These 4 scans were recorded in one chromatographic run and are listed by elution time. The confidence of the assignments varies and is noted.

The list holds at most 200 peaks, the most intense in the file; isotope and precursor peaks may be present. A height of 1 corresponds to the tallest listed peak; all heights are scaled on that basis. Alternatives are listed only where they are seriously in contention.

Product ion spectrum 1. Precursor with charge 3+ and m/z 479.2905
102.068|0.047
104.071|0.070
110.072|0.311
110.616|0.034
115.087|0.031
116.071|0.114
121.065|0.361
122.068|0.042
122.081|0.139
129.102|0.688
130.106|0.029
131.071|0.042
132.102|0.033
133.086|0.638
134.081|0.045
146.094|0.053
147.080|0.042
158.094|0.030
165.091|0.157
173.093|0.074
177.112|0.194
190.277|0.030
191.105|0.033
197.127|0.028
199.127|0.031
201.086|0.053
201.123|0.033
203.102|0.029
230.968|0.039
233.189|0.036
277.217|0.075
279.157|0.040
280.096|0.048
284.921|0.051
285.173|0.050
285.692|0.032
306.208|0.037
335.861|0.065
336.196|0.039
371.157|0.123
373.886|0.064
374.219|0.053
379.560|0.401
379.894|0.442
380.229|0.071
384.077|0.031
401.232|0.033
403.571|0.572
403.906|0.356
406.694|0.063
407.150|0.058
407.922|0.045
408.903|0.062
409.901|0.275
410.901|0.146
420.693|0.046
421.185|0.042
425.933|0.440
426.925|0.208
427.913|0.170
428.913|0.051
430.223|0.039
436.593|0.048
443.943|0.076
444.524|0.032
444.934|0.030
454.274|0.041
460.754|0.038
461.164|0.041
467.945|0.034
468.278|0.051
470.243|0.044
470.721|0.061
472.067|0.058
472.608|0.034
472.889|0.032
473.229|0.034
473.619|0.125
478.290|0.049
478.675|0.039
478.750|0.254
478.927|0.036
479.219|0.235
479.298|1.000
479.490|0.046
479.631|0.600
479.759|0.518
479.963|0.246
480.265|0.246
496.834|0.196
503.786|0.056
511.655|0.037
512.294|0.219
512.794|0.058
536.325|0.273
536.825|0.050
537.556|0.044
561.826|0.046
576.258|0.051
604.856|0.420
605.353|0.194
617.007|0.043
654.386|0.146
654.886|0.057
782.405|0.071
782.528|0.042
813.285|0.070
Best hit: none found

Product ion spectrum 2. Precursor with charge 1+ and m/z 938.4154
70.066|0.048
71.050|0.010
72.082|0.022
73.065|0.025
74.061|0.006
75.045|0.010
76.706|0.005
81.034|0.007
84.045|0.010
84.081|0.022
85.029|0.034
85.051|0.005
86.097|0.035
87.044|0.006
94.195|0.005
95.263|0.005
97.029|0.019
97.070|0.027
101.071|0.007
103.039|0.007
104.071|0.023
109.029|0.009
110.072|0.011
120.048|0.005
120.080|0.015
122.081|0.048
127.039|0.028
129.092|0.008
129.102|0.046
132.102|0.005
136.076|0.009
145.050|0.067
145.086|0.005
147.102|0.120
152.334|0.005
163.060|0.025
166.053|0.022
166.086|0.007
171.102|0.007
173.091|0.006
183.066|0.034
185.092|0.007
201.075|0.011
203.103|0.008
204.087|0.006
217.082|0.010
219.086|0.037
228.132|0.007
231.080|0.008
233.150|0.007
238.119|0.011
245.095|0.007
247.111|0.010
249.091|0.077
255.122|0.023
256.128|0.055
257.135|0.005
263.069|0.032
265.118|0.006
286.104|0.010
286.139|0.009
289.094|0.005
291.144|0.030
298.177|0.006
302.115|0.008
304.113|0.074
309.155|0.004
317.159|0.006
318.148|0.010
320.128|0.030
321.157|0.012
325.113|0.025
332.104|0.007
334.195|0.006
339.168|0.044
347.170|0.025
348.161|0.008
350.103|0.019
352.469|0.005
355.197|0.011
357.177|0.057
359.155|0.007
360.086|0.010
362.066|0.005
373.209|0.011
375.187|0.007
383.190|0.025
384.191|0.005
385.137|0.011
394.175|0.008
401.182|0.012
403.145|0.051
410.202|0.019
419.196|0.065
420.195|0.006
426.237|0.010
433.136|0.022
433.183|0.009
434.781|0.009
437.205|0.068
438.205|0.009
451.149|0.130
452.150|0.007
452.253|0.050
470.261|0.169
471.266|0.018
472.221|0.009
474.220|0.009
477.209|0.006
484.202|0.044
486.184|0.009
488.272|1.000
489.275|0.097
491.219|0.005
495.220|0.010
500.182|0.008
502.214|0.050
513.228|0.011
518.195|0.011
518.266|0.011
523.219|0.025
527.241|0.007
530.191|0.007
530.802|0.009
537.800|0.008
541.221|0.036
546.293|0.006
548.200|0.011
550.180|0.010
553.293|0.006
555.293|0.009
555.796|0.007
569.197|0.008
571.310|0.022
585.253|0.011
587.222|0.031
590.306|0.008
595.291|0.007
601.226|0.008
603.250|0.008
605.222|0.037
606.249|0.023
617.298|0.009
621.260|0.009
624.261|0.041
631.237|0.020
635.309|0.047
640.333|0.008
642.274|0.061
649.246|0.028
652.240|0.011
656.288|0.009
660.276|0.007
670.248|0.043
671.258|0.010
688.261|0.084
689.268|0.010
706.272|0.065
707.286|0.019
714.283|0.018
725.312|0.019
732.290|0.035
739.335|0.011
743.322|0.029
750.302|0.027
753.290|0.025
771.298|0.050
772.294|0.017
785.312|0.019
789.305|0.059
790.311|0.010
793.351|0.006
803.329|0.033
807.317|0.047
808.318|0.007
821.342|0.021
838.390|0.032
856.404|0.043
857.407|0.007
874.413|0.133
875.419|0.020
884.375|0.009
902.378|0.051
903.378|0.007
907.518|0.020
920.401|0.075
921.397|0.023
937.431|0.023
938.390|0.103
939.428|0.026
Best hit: SEDAVM(ox)TAV, 90%
Bond coverage: 7 of 8; Order not fixed by the main ion series: S1-E2
Annotated peaks:
437.205 y4
217.082 b2
332.104 b3
403.145 b4
502.214 b5
649.246 b6
750.302 b7
821.342 b8
373.209 y4-CH4SO
419.196 y4-H2O
518.266 y5-H2O
385.137 b4-H2O
484.202 b5-H2O
585.253 b6-CH4SO
631.237 b6-H2O
732.290 b7-H2O
803.329 b8-H2O
304.113 a3
474.220 a5
874.413 precursor-CH4SO
920.401 precursor-H2O
72.082 immonium V
74.061 immonium T
84.045 immonium E-H2O
438.205 y4 isotope
875.419 precursor-CH4SO isotope
921.397 precursor-H2O isotope

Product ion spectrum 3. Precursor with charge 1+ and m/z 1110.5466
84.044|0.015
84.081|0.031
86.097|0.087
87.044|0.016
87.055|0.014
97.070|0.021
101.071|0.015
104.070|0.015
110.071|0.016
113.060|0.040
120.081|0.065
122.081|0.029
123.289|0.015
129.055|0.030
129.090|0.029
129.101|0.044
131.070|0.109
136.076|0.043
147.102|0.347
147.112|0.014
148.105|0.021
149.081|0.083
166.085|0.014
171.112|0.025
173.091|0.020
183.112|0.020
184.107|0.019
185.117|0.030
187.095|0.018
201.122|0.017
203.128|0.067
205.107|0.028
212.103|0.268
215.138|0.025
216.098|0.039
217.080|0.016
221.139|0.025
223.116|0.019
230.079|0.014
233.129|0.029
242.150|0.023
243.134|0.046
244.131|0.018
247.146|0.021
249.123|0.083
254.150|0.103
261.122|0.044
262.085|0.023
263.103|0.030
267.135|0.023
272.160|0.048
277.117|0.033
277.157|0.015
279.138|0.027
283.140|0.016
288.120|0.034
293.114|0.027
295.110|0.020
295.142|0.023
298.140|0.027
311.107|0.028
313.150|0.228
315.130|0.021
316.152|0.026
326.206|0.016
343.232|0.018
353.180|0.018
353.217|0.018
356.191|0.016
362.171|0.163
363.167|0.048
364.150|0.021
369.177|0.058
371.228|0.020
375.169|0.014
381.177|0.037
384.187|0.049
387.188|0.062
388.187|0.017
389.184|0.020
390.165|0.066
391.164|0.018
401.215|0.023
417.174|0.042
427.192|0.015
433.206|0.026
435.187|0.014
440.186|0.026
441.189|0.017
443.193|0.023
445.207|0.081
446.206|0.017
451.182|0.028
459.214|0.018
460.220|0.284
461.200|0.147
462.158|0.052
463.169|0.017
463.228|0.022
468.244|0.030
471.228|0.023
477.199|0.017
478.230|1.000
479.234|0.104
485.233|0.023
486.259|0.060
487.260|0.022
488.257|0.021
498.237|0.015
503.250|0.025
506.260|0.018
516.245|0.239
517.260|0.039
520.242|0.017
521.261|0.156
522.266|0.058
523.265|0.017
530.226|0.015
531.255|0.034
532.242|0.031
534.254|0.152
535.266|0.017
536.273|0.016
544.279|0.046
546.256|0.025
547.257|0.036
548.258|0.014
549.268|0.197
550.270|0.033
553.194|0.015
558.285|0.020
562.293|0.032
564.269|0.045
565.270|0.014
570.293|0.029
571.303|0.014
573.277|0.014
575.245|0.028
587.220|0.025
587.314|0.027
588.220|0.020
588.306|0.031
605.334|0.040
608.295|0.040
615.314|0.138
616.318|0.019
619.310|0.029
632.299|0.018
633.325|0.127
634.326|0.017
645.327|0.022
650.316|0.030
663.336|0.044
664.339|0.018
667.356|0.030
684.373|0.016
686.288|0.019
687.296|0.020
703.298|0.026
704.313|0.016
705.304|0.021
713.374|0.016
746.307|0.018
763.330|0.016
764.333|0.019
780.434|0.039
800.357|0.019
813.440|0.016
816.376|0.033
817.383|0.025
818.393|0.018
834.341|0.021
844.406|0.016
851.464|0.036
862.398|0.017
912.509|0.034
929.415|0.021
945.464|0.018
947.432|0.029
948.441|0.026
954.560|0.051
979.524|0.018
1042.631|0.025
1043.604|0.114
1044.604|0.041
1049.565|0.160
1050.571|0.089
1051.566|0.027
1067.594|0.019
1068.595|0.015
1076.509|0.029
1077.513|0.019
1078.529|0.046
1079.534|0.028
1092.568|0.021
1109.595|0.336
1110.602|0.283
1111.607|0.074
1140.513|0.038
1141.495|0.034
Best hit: VFDVTAPNTF, 95%
Bond coverage: 8 of 9; Order not fixed by the main ion series: V1-F2
Annotated peaks:
166.085 y1
267.135 y2
381.177 y3
478.230 y4
549.268 y5
650.316 y6
247.146 b2
362.171 b3
562.293 b5
633.325 b6
945.464 b9
249.123 y2-H2O
363.167 y3-H2O
460.220 y4-H2O
531.255 y5-H2O
532.242 y5-NH3
632.299 y6-H2O
544.279 b5-H2O
615.314 b6-H2O
605.334 a6
254.150 VTA-H2O internal
272.160 VTA internal
283.140 APN internal
295.142 PNT-H2O internal
298.140 DVT-H2O internal
313.150 PNT internal
316.152 DVT internal
384.187 TAPN internal
387.188 DVTA internal
87.055 immonium N
120.081 immonium F
388.187 DVTA internal isotope
479.234 y4 isotope
550.270 y5 isotope
616.318 b6-H2O isotope
634.326 b6 isotope

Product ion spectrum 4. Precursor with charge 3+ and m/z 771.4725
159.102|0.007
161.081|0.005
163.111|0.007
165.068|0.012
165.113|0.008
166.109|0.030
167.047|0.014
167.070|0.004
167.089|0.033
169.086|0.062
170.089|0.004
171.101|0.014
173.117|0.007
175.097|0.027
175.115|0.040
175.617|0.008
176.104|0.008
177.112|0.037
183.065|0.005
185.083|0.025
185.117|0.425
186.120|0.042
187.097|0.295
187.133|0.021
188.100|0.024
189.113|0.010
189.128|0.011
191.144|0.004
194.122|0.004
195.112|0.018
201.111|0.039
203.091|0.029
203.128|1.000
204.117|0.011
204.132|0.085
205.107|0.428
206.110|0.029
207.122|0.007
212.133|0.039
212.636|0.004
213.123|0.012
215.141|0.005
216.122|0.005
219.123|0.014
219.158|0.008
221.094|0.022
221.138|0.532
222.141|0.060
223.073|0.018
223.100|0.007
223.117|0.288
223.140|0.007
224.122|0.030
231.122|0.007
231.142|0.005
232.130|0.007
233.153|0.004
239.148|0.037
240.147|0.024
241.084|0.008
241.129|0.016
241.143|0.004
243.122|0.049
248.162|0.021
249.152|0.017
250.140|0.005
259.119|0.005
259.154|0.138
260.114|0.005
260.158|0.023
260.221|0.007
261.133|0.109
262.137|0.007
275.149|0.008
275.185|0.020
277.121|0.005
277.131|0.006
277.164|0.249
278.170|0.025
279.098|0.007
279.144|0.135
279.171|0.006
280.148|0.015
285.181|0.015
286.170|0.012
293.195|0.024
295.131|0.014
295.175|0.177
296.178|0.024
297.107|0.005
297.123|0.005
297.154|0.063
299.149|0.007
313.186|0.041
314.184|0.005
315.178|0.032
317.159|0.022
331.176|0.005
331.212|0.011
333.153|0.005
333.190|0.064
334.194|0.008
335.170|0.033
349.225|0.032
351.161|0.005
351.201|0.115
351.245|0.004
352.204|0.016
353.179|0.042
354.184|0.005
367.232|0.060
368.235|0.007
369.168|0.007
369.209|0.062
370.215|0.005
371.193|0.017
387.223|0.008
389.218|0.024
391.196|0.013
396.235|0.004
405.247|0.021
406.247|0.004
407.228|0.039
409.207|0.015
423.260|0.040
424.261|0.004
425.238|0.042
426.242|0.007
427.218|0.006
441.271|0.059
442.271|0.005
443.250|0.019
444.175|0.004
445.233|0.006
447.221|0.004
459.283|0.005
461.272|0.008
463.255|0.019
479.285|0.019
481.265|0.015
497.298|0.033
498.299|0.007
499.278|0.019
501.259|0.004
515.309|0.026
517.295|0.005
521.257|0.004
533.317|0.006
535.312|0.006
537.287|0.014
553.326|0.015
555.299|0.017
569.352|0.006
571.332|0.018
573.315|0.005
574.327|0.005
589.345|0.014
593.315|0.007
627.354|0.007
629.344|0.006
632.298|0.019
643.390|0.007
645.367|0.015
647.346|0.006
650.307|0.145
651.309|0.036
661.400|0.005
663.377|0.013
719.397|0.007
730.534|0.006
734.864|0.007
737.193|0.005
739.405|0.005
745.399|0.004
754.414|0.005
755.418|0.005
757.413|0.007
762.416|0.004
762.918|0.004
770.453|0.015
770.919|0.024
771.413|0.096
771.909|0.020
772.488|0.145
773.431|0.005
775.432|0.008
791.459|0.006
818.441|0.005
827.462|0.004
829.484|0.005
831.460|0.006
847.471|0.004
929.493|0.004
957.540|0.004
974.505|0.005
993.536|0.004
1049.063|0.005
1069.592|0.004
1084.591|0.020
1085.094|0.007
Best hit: no peptide assigned

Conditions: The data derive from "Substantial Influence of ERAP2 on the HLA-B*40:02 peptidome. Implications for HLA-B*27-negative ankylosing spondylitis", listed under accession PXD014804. Organism of origin: Homo sapiens. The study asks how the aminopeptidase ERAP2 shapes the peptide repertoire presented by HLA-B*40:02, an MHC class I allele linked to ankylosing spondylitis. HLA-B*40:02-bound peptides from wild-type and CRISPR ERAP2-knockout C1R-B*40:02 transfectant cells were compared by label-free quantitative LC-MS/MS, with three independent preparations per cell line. The sample: strain: HMy2.C1R transfected with HLA-B*40:02; material: B lymphoblastoid cells; extract: HLA class I-bound peptides (W6/32 immunoaffinity, acid elution). Keep in mind that nobody digested this sample with a protease before measuring it. Spectra were recorded on Q Exactive using HCD fragmentation.